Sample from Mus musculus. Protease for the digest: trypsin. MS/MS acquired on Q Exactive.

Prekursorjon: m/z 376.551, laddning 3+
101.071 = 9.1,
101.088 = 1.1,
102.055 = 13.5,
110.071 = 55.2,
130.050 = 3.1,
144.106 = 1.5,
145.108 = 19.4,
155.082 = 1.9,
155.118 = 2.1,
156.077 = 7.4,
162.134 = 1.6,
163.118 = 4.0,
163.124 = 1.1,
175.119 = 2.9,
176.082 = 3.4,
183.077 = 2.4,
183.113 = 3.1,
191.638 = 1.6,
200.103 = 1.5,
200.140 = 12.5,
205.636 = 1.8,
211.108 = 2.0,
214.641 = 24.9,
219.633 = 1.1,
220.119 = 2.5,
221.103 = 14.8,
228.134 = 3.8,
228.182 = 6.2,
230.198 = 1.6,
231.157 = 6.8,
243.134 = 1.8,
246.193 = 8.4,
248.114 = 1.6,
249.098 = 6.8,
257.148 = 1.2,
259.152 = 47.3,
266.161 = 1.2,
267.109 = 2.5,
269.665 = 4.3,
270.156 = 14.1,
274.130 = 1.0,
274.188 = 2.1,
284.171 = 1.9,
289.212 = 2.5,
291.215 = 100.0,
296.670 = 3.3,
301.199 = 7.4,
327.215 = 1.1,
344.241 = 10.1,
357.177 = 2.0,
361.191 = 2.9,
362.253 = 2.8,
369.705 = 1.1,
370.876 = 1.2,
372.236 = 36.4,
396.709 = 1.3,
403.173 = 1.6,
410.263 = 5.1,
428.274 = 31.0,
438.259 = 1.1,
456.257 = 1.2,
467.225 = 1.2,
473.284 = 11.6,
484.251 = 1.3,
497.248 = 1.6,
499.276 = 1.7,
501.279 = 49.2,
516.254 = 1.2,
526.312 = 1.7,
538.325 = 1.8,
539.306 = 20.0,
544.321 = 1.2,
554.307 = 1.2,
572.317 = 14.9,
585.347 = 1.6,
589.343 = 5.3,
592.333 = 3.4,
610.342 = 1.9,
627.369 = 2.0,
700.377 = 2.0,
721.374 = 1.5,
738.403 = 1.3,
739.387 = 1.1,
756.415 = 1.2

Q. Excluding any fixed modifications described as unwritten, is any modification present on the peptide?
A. Yes, the peptide is modified: an iTRAQ 4-plex tag on the N-terminus and an iTRAQ 4-plex tag on K7.

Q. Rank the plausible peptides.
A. (+144.10)-NLEAQHK(+144.10)
Certainty: high, 99%

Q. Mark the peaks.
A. {"291.22": "y1+", "428.27": "y2+", "214.64": "y2++", "627.37": "y4+", "756.42": "y5+", "259.15": "b1+", "372.24": "b2+", "501.28": "b3+", "572.32": "b4+", "700.38": "b5+", "274.19": "y1-NH3+", "410.26": "y2-H2O+", "538.33": "y3-H2O+", "539.31": "y3-NH3+", "270.16": "y3-NH3++", "610.34": "y4-NH3+", "738.40": "y5-H2O+", "739.39": "y5-NH3+", "369.71": "y5-H2O++", "484.25": "b3-NH3+", "554.31": "b4-H2O+", "231.16": "a1+", "344.24": "a2+", "473.28": "a3+", "544.32": "a4+", "370.88": "precursor-NH3+++", "200.10": "internal-AQ", "243.13": "internal-LE", "101.07": "immonium Q", "102.06": "immonium E", "110.07": "immonium H", "145.11": "cleaved tag"}

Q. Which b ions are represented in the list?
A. b1, b2, b3, b4 and b5.